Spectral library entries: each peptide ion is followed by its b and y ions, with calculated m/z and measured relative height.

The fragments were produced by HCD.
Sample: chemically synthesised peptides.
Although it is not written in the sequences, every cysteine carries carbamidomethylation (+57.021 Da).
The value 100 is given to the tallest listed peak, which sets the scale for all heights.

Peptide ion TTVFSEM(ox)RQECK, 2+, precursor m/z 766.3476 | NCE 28
147.11 <21> [y1];
203.10 <37> [b2];
302.17 <31> [b3];
307.14 <99> [y2];
436.19 <9> [y3];
542.23 <17> [y8++];
564.24 <13> [y4];
615.77 <90> [y9++];
665.30 <100> [y10++];
715.82 <25> [y11++];
720.35 <19> [y5];
867.38 <32> [y6];
996.42 <12> [y7];
1083.46 <66> [y8];
1096.51 <13> [b9];
1225.55 <77> [b10];
1230.52 <69> [y9];
1329.59 <19> [y10];
1385.58 <15> [b11]

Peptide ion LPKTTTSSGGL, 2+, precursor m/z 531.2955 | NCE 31
132.10 <86> [y1];
189.12 <70> [y2];
211.14 <11> [b2];
246.14 <29> [y3];
333.18 <11> [y4];
339.24 <10> [b3];
420.21 <11> [y5];
440.29 <5> [b4];
465.75 <12> [b10++];
474.75 <100> [y10++];
521.26 <12> [y6];
541.33 <4> [b5];
622.30 <4> [y7];
642.38 <10> [b6];
723.35 <9> [y8];
729.41 <13> [b7];
816.45 <25> [b8];
851.45 <45> [y9];
873.47 <27> [b9];
930.49 <51> [b10];
948.50 <86> [y10]

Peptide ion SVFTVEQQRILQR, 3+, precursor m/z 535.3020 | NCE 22
187.11 <14> [b2];
334.18 <2> [b3];
471.29 <2> [y7++];
535.81 <13> [y8++];
585.34 <12> [y9++];
635.86 <23> [y10++];
709.40 <100> [y11++]

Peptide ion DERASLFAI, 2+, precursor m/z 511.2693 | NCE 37
132.10 <86> [y1];
203.14 <42> [y2];
245.08 <3> [b2];
401.18 <9> [b3];
472.22 <4> [b4];
559.25 <28> [b5];
672.33 <100> [b6];
819.40 <87> [b7];
890.44 <30> [b8]

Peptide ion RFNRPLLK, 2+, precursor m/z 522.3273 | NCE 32
147.11 <100> [y1];
260.20 <39> [y2];
287.66 <26> [b4++];
304.18 <10> [b2];
392.73 <32> [b6++];
418.22 <16> [b3];
449.27 <61> [b7++];
470.33 <52> [y4];
574.32 <35> [b4];
626.43 <10> [y5];
740.48 <13> [y6];
887.55 <52> [y7]

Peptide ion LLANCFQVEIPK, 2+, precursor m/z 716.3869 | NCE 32
147.11 <10> [y1];
227.18 <60> [b2];
244.17 <100> [y2];
298.21 <10> [b3];
357.25 <16> [y3];
412.26 <7> [b4];
486.29 <14> [y4];
510.76 <4> [y8++];
567.78 <2> [y9++];
572.29 <3> [b5];
585.36 <14> [y5];
713.42 <15> [y6];
719.35 <2> [b6];
847.41 <2> [b7];
860.49 <21> [y7];
1020.52 <14> [y8];
1075.52 <3> [b9];
1134.56 <17> [y9];
1205.60 <29> [y10];
1318.68 <2> [y11]

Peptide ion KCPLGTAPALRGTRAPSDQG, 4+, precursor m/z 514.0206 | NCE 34
204.10 <2> [y2];
289.13 <15> [b2];
329.17 <2> [b6++];
386.19 <8> [b3];
389.22 <3> [b11+++];
413.22 <1> [b8++];
499.27 <6> [b4];
556.29 <12> [b5];
579.30 <4> [y11++];
611.84 <8> [b12++];
614.82 <9> [y12++];
617.33 <13> [b18+++];
657.34 <14> [b6];
660.01 <2> [b19+++];
663.35 <100> [y13++];
698.87 <9> [y14++];
728.38 <3> [b7];
740.41 <4> [b14++];
749.39 <4> [y15++];
777.90 <6> [y16++]

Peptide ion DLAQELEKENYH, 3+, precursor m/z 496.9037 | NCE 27
156.08 <16> [y1];
229.12 <15> [b2];
300.16 <2> [b3];
319.14 <2> [y2];
433.18 <1> [y3];
466.73 <3> [y7++];
531.25 <8> [y8++];
562.23 <2> [y4];
595.28 <12> [y9++];
630.80 <100> [y10++];
687.34 <1> [y11++];
690.32 <2> [y5];
819.36 <3> [y6];
932.45 <3> [y7];
1061.49 <4> [y8]

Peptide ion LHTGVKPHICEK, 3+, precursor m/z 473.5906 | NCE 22
147.11 <2> [y1];
251.15 <37> [b2];
352.20 <5> [b3];
367.22 <1> [b7++];
392.19 <6> [y6++];
435.75 <2> [b8++];
456.24 <2> [y7++];
505.78 <1> [y8++];
508.29 <1> [b5];
534.29 <12> [y9++];
549.27 <2> [y4];
584.81 <100> [y10++];
636.83 <4> [b11++];
653.34 <4> [y11++];
783.38 <5> [y6]